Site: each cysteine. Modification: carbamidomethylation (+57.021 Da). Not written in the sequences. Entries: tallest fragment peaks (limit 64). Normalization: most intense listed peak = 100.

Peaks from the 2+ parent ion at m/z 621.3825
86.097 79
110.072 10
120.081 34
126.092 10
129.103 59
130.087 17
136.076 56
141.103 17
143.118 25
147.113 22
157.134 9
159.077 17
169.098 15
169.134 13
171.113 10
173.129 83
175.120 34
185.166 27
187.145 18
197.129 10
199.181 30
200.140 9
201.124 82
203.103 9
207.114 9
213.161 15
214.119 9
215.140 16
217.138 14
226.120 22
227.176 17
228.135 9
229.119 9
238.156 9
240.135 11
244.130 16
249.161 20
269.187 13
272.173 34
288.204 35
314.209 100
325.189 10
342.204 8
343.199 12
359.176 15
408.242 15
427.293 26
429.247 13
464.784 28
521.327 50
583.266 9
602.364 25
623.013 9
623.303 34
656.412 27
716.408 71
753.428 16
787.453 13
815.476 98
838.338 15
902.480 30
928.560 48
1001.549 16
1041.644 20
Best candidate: SLLIVNGKEIR - very strong, 99%
Calculated mass: 1240.7503 Da
Bond coverage: 7 of 10
Ion assignments:
  314.21 b3
  815.48 y7
  173.13 a2
  201.12 b2
  86.10 immonium L/I
  716.41 y6
  521.33 y9++
  928.56 y8
  288.20 y2
  175.12 y1
  199.18 internal LL-CO
  464.78 y8++
  185.17 internal IV-CO
  427.29 b4
  602.36 y5
  1041.64 y9
  227.18 internal LL
  213.16 internal IV
  408.24 y7++
  214.12 internal VN

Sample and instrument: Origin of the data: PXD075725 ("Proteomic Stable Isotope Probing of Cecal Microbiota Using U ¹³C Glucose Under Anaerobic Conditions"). Protein cleavage by trypsin. Peptides were fragmented with HCD and the spectra were recorded on Orbitrap Fusion Lumos.